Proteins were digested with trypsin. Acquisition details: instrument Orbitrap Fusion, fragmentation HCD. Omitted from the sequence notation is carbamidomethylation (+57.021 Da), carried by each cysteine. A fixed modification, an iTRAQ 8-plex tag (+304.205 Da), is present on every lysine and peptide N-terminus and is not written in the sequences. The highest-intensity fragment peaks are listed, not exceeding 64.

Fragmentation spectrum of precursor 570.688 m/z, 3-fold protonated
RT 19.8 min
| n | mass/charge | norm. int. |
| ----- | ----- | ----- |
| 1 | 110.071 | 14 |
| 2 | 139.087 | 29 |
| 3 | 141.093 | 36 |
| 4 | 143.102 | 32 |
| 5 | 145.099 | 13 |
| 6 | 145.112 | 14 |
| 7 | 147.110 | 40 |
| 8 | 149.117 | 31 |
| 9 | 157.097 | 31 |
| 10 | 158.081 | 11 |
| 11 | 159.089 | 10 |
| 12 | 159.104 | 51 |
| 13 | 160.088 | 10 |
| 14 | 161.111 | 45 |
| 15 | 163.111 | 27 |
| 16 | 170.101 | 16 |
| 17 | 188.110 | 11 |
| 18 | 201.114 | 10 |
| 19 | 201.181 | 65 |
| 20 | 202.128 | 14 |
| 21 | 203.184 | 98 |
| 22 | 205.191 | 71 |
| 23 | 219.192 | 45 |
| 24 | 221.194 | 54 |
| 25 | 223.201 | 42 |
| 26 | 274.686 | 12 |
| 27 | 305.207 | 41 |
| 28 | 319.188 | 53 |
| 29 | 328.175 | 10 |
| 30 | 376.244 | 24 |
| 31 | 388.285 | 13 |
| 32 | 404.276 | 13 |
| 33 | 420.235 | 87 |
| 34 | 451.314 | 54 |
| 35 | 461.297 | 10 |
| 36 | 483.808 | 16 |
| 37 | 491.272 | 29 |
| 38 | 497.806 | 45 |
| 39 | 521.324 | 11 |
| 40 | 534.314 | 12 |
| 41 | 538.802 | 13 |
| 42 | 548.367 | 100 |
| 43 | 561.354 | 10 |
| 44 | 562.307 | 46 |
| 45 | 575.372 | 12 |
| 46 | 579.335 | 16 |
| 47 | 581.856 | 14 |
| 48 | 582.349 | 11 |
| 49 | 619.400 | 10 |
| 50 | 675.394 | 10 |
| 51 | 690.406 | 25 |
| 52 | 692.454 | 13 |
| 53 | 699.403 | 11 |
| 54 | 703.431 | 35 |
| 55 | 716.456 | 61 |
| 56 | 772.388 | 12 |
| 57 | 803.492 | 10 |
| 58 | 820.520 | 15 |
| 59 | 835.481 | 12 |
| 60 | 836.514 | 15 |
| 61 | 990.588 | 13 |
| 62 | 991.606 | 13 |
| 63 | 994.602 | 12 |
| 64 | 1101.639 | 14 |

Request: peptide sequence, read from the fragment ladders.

In neutral form, the 3+ precursor at m/z 570.688 has a mass of 1709.042 Da.

From the C-terminus, the y series, with water plus one proton (19.018) as its origin:
y1 451.314: +432.296 = K(+304.21)
y2 548.367: +97.053 = P
y3 619.400: +71.033 = A
y4 716.456: +97.056 = P
Remainder from the last y ion to MH+: 993.59 = a gap, left open

b series from the N-terminal end, starting value H+ (1.007):
b1 420.235: +419.228 = D with the terminal +304.21
b2 491.272: +71.037 = A
b3 562.307: +71.035 = A
b4 994.602: +432.295 = K(+304.21)

We match the spectrum to DAAKPAPK, calculated mass 1709.060 Da.

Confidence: 99%
Marked peaks:
- 548.37: y2
- 420.24: b1
- 716.46: y4
- 451.31: y1
- 562.31: b3
- 497.81: b4++
- 305.21: tag ion
- 491.27: b2
- 581.86: b6++
- 534.31: a3
- 994.60: b4
- 274.69: y2++
- 575.37: int(AAK)
- 619.40: y3